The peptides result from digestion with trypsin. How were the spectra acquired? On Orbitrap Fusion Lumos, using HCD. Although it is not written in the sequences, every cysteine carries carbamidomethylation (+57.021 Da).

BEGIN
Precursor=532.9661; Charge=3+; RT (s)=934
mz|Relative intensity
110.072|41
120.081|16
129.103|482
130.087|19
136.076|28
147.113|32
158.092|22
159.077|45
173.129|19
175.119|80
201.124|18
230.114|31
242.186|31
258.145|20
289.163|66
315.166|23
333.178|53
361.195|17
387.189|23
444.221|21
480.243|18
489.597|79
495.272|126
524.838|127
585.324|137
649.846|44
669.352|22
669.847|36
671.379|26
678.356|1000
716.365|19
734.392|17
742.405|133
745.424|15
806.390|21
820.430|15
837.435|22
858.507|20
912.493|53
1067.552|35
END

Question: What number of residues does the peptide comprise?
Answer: Residues: 14.

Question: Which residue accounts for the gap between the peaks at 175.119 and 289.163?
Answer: The spacing of 114.044 matches asparagine (N), whose residue mass is 114.043.

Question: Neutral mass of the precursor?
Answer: It comes to 1595.876 Da, via (m/z − 1.00728) × 3.

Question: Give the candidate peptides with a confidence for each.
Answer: LKGETRPVNALENR
Chance of being right: 0.99

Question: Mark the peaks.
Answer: y1-NH3 at 158.092; y1 at 175.119; b2 at 242.186; y2 at 289.163; int KGE at 315.166; int GETR at 444.221; y13 3+ at 495.272; y10 2+ at 585.324; y11 2+ at 649.846; y12-H2O 2+ at 669.352; y12-NH3 2+ at 669.847; y12 2+ at 678.356; y6 at 716.365; y13 2+ at 742.405; y8 at 912.493